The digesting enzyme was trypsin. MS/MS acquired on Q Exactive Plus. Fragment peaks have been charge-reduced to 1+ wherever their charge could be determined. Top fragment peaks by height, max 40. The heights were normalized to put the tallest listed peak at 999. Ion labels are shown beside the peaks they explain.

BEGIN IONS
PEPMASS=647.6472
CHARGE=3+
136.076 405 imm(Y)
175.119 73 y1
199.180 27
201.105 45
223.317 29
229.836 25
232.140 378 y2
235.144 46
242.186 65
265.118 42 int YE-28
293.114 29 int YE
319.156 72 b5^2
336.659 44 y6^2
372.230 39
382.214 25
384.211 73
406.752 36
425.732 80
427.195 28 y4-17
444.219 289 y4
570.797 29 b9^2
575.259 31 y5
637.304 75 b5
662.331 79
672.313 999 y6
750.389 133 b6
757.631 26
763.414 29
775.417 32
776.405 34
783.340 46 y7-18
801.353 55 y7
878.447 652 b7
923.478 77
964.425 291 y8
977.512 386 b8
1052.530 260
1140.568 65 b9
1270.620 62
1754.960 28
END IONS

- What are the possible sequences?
  DHRLDIQVYEPMPDGR [99%]

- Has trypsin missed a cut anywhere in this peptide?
  Cleavage did not occur after R3; the total is 1.

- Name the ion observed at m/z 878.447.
  m/z 878.447 is b7: the first 7 residues (DHRLDIQ), charge 1+.